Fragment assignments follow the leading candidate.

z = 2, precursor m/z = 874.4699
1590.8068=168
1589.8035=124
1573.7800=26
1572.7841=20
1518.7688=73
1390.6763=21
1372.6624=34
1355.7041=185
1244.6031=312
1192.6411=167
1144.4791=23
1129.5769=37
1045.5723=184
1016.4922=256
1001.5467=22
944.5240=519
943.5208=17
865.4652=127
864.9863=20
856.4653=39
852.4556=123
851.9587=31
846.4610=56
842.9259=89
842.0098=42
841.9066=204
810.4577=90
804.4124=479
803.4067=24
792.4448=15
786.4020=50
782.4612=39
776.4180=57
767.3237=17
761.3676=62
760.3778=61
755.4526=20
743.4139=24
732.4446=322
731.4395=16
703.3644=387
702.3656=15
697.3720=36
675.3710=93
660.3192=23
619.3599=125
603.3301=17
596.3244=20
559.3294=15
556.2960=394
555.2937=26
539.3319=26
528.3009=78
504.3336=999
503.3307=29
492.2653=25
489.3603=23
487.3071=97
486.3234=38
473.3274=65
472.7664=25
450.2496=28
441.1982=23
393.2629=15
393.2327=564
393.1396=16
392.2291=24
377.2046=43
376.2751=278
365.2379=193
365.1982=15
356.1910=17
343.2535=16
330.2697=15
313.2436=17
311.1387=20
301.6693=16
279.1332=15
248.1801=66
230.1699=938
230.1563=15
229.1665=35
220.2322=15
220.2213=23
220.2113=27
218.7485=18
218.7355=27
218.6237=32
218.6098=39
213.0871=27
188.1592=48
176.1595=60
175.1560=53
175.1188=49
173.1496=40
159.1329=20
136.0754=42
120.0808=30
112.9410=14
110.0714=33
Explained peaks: F immonium 120.0808; Y immonium 136.0754; PD internal 213.0871; whole tag 230.1699; YF internal 311.1387; a1 365.2379; y1 376.2751; b1 393.2327; PDID internal 441.1982; y6²⁺ 472.7664; y2-H2O 486.3234; y2-NH3 487.3071; y2 504.3336; a2 528.3009; b2 556.2960; y3 619.3599; a3 675.3710; b3 703.3644; y4 732.4446; a4 776.4180; b4-H2O 786.4020; b4 804.4124; p-H2O²⁺ 865.4652; y6 944.5240; b6 1016.4922; y7 1045.5723; b7 1129.5769; y8 1192.6411; b8 1244.6031; y9 1355.7041; b9 1372.6624
Sequences that fit:
1. [TMT6plex]-YYFTPDIDQK[TMT6plex] - almost certain, 99%
PTMs: a TMT 6/10/11-plex tag on the N-terminus and a TMT 6/10/11-plex tag on K10; Molecular formula: C77[13C]8H124N14[15N]2O23; Precursor error: +1.0 ppm; Bond coverage: 8 of 9

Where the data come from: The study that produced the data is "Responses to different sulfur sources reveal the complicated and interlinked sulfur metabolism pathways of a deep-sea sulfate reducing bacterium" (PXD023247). The sample analysed here came from Oceanidesulfovibrio marinus. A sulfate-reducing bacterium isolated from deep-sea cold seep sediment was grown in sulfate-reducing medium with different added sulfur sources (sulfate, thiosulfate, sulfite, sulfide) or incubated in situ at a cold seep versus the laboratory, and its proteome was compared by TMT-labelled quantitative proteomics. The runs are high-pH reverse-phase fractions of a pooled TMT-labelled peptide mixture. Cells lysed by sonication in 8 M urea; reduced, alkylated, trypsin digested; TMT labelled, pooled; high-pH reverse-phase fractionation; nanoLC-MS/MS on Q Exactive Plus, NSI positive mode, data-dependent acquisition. Conditions of this sample: run type: fraction series; strain: CS1; material: cells. Proteins were subjected to digestion with trypsin. Spectra were acquired by HCD fragmentation; the instrument was Q Exactive Plus.